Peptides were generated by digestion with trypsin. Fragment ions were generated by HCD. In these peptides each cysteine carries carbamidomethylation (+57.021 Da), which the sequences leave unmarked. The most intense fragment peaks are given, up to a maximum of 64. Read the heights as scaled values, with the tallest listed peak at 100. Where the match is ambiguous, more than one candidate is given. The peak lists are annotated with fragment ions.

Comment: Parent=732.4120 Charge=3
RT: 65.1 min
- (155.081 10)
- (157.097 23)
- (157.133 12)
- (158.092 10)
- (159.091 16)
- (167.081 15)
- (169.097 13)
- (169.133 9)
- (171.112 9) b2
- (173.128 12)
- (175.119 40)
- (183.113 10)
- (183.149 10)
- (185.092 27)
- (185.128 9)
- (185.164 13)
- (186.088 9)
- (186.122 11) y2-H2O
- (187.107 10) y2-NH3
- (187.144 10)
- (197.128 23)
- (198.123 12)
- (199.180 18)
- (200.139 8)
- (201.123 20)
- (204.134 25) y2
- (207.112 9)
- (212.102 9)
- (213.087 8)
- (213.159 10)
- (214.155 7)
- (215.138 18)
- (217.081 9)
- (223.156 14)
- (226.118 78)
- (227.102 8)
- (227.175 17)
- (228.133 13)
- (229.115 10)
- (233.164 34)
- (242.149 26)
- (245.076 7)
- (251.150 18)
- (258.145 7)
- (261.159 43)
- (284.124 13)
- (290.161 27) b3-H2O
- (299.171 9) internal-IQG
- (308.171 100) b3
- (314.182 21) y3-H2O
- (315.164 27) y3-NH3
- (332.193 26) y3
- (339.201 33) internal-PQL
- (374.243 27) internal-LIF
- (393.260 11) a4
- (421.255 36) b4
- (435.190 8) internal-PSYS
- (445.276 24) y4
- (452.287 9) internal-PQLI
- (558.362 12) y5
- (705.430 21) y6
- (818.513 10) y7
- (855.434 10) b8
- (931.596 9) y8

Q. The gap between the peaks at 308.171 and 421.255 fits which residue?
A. The gap equals 113.084 and corresponds to leucine or isoleucine (L/I), which has a residue mass of 113.084.

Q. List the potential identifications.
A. GLHLPSYSPSPQLIFIIQGK - very strong

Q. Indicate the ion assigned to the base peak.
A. The ion observed at m/z 308.171 is b3. It represents the first 3 residues (GLH), charge 1+.

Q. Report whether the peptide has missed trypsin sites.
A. It has none.